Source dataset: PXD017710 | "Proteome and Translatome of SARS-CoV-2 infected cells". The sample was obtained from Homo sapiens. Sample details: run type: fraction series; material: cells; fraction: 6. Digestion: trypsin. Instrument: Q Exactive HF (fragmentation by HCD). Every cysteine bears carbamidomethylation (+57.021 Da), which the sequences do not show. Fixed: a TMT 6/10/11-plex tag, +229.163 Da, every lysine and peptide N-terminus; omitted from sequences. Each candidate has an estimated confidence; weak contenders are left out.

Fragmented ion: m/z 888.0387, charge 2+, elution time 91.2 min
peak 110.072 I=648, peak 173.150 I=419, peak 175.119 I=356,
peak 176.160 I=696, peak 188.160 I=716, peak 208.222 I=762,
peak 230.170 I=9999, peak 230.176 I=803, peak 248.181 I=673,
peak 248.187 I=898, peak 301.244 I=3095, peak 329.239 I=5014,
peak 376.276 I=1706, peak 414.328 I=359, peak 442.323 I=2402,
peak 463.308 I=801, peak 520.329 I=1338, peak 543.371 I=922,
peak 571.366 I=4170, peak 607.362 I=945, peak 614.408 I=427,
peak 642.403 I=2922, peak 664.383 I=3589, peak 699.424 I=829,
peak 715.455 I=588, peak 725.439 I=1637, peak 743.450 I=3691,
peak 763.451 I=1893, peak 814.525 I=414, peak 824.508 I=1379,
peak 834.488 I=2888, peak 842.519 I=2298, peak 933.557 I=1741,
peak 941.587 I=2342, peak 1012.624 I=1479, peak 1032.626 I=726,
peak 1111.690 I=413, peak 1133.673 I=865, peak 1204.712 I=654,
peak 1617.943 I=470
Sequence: VLQ[Deamidated]ATVVAVGSGSK (very strong, 99%)
Modifications: deamidation on Q3; Formula: C73[13C]8H141N17[15N]2O24; Share of listed intensity explained: 89%; Bond coverage: 13 of 13; Precursor neutral mass: 1774.063 Da; Order taken from the database: none
Assigned peaks:
230.170  tag ion
301.244  a1
329.239  b1
376.276  y1
414.328  a2
442.323  b2
463.308  y2
520.329  y3
543.371  a3
571.366  b3
607.362  y4
614.408  a4
642.403  b4
664.383  y5
715.455  a5
725.439  b5-H2O
743.450  b5
763.451  y6
814.525  a6
824.508  b6-H2O
834.488  y7
842.519  b6
933.557  y8
941.587  b7
1012.624  b8
1032.626  y9
1111.690  b9
1133.673  y10
1204.712  y11